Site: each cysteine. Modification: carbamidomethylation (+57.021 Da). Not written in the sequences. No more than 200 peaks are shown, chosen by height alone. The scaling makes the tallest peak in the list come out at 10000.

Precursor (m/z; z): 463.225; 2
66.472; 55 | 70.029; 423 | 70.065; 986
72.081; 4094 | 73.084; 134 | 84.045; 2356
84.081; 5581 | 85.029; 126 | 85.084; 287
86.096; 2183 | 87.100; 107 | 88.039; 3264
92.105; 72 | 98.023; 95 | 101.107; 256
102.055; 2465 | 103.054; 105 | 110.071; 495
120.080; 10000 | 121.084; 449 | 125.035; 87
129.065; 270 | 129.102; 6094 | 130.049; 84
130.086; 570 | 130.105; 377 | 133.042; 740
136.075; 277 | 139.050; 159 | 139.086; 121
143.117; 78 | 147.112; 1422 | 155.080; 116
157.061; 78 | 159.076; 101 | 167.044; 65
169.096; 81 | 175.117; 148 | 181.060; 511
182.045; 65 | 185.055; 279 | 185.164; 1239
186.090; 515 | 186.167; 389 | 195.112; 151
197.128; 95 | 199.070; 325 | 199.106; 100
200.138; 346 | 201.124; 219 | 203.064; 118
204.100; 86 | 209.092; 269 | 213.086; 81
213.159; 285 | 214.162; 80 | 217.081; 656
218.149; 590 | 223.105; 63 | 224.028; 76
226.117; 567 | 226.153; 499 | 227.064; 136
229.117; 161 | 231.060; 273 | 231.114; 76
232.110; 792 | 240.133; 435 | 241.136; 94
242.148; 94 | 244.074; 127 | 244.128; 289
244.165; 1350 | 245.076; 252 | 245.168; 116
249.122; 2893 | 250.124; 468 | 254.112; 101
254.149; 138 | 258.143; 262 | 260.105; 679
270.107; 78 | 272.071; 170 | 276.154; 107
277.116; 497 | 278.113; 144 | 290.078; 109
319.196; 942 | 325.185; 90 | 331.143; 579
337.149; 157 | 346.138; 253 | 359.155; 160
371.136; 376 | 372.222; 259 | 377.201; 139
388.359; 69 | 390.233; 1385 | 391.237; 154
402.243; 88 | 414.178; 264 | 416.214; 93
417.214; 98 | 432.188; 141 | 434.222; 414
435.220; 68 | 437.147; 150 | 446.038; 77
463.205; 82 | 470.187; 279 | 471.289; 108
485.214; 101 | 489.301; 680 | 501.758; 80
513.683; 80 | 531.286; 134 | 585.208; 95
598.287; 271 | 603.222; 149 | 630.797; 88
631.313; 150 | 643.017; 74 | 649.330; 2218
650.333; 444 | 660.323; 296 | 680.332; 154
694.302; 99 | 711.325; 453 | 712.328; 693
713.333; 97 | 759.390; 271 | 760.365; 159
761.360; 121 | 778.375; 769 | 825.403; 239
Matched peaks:
y1 +K: 147.112
y2 +A: 218.149
y3 +T: 319.196
y4 +A: 390.233
y5 +V: 489.301
y6 +C: 649.330
y7 +E: 778.375
b2 +FE: 277.116
b3 +C: 437.147
y1-H2O: 129.102
y1-NH3: 130.086
y2-H2O: 200.138
y2-NH3: 201.124
y4-H2O: 372.222
y5-H2O: 471.289
y7-H2O: 760.365
a2: 249.122
internal ATA-H2O: 226.117
internal ATA: 244.128
internal CVA: 331.143
internal CVAT: 432.188
Imm-V: 72.081
Imm-E-H2O: 84.045
Imm-K-NH3: 84.081
Imm-K: 101.107
Imm-E: 102.055
Imm-F: 120.080
Imm-C(cam): 133.042
Imm-V isotope: 73.084
Imm-K-NH3 isotope: 85.084
Imm-F isotope: 121.084
y1-H2O isotope: 130.105
a2 isotope: 250.124
y4 isotope: 391.237
y6 isotope: 650.333
Match: FECVATAK
Confidence: near certain
Mods: only the fixed ones | Molecular formula: C40H64N10O13S | Monoisotopic mass: 924.4375 Da | Share of listed intensity explained: 64% | Cleavages seen: 7 of 7 | Species: Mytilus edulis

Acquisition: The sample originates from Mytilus edulis. Experimental condition: material: digestive gland mitochondria; extract: phosphoprotein enrichment; treatment: normoxic control. Cleaved with trypsin. Tandem mass spectra were obtained on Q Exactive.